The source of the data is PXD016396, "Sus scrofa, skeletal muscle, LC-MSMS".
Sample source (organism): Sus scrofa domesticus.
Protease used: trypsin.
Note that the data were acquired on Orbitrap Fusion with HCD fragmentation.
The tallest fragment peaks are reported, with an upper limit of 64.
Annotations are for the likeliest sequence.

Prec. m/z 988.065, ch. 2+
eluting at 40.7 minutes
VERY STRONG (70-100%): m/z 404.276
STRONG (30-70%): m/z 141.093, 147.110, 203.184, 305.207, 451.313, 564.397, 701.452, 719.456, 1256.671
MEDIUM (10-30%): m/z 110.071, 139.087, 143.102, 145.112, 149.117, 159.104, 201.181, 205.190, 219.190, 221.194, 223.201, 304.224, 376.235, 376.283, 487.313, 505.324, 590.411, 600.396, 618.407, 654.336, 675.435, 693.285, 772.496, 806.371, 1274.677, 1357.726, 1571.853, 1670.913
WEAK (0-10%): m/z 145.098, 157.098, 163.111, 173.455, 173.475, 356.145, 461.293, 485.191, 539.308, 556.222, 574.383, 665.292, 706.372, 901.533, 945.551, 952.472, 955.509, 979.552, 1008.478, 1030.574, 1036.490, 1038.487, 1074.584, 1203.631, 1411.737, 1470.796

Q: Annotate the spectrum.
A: 451.313 [y1], 564.397 [y2], 701.452 [y3], 772.496 [y4], 901.533 [y5], 1030.574 [y6], 1256.671 [y8], 1357.726 [y9], 1470.796 [y10], 1571.853 [y11], 404.276 [b1], 505.324 [b2], 618.407 [b3], 719.456 [b4], 945.551 [b6], 1074.584 [b7], 1203.631 [b8], 1274.677 [b9], 1411.737 [b10], 706.372 [b10^2+], 487.313 [b2-H2O], 600.396 [b3-H2O], 376.283 [a1], 590.411 [a3], 979.552 [parent-NH3^2+], 356.145 [internal PEE], 556.222 [internal PEEEA], 110.071 [H immonium], 305.207 [whole tag]

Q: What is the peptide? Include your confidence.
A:
  (+304.21)-VTLTPEEEAHLK(+304.21) [0.99]